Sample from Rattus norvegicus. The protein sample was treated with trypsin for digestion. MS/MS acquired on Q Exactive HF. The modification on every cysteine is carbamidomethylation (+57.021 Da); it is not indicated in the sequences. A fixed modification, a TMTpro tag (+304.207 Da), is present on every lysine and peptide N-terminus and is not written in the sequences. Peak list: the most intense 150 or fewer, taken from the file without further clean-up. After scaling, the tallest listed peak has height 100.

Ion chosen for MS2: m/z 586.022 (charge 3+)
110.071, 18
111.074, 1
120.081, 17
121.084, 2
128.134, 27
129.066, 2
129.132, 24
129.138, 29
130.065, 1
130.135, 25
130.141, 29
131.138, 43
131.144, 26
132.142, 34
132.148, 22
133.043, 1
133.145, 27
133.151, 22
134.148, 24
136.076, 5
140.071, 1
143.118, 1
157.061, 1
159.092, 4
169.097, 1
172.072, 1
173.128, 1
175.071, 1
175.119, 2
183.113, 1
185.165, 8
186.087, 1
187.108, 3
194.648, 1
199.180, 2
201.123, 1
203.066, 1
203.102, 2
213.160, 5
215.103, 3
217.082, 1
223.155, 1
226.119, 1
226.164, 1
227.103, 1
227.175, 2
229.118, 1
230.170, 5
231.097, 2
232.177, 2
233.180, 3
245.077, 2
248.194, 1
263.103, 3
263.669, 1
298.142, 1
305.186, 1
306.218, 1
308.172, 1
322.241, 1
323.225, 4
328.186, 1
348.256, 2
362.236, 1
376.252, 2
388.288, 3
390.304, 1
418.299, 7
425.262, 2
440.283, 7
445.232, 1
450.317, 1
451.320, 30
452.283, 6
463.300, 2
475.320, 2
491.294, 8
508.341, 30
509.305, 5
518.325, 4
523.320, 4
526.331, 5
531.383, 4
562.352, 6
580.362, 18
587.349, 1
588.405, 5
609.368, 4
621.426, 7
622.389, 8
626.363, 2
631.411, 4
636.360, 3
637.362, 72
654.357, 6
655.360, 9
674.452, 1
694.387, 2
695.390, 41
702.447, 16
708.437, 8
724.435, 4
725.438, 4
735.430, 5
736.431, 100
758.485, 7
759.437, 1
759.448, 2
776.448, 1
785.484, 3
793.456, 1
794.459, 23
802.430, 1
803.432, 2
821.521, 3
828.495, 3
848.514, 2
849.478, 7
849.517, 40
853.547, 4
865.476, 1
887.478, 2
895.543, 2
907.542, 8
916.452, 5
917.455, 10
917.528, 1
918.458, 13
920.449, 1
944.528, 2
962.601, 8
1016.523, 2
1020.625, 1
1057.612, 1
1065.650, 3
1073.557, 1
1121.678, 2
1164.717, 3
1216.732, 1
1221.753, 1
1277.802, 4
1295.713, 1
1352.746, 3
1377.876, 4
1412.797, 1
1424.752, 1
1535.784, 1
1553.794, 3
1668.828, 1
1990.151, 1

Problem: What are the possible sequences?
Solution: FGQVLLVDEK
Est. probability: 99%
Close rivals: none found

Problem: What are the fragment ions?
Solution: 451.320 (y1) | 226.164 (y1++) | 580.362 (y2) | 695.390 (y3) | 794.459 (y4) | 907.542 (y5) | 1020.625 (y6) | 452.283 (b1) | 509.305 (b2) | 637.362 (b3) | 736.431 (b4) | 849.517 (b5) | 962.601 (b6) | 562.352 (y2-H2O) | 776.448 (y4-H2O) | 491.294 (b2-H2O) | 609.368 (a3) | 708.437 (a4) | 821.521 (a5) | 185.165 (int(VL-CO)) | 186.087 (int(GQ)) | 187.108 (int(VD-CO)) | 199.180 (int(LL-CO)) | 213.160 (int(VL)) | 215.103 (int(VD)) | 217.082 (int(DE-CO)) | 227.175 (int(LL)) | 245.077 (int(DE)) | 328.186 (int(LVD)) | 120.081 (imm(F)) | 128.134 (reporter) | 129.132 (reporter) | 129.138 (reporter) | 130.135 (reporter) | 130.141 (reporter) | 131.138 (reporter) | 131.144 (reporter) | 132.142 (reporter) | 132.148 (reporter) | 133.145 (reporter) | 133.151 (reporter) | 134.148 (reporter) | 121.084 (imm(F) M+1)